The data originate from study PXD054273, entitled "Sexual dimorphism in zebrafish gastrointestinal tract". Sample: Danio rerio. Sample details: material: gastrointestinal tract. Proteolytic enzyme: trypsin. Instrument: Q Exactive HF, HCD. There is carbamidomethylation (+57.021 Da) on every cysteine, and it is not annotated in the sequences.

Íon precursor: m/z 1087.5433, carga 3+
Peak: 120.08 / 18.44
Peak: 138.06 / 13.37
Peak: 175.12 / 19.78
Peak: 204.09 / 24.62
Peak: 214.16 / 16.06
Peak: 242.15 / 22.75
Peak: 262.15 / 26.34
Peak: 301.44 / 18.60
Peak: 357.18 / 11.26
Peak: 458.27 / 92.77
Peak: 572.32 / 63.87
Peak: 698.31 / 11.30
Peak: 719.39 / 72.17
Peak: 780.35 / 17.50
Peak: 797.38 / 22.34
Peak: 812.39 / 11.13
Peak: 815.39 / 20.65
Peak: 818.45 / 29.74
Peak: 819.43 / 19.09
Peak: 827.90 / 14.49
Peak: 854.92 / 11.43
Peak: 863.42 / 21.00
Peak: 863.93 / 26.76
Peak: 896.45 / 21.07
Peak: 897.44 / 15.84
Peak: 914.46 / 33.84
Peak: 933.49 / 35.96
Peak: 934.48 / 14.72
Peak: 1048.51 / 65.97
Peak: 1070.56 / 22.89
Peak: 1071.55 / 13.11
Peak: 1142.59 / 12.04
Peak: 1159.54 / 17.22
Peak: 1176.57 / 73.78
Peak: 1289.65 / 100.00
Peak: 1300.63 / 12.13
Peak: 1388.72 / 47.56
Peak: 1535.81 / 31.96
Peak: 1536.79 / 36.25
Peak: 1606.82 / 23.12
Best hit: QIDAGSGSVVGVNDLNQAFVLQDDVFNPVSR
Confidence in the match: high, 99%
Mods: none; Molecular formula: C141H222N40O49; Precursor mass error: -0.9 ppm; Intensity explained: 73%; Cleavages seen: 16 of 30; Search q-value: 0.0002; Order not fixed by the main ion series: Q1-I2, A4-V9, G11-Q17, A18-F19, P28-V29
Peak annotations: y1 (175.12), y2 (262.15), y4 (458.27), y5 (572.32), y6 (719.39), y7 (818.45), y8 (933.49), y9 (1048.51), y10 (1176.57), y11 (1289.65), y12 (1388.72), y14 (1606.82), b2 (242.15), b3 (357.18), b9 (815.39), b10 (914.46), y10-NH3 (1159.54), b8-H2O (698.31), b9-H2O (797.38), b10-H2O (896.45), b10-NH3 (897.44), a2 (214.16), immonium F (120.08)